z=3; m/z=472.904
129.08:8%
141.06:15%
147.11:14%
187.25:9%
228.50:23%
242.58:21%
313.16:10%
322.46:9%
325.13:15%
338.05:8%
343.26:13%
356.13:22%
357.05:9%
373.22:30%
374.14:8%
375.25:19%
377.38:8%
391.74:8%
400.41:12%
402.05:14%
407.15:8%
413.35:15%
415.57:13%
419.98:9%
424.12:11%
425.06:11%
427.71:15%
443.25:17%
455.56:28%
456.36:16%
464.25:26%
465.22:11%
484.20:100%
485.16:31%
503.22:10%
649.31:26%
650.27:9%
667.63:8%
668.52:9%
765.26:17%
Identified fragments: 147.11 y1; 343.26 y3; 765.26 y7; 356.13 b3; 484.20 b4; 242.58 b4++; 375.25 b7++; 338.05 b3-H2O; 129.08 a1 or y1-H2O; 485.16 b4 iso1
Best hit: RAQQPAPASS[Phospho]PVK
Estimated confidence: 80%
Alternative assignments: RAQQPAPAS[Phospho]SPVK (confidence 15%)
Protein match: Myocardin-related transcription factor A (Mrtfa, Q8K4J6); Neutral mass: 1415.690 Da

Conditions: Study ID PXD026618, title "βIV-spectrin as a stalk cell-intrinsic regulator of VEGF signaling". organism=Mus musculus. The study asks how the cytoskeletal protein betaIV-spectrin regulates sprouting angiogenesis and VEGF receptor 2 signaling. Proteomes and phosphoproteomes of control and betaIV-spectrin knockdown (shRNA) mouse embryonic endothelial cells were compared by label-free LC-MS/MS. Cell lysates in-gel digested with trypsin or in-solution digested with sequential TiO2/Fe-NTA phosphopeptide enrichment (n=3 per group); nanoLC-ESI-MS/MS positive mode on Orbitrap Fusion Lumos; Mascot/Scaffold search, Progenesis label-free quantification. Conditions of this sample: material: endothelial cells; extract: phosphopeptide enrichment, TiO2. Source instrument: Orbitrap Fusion Lumos. Fragment masses are of low resolution, good to about 0.5 m/z.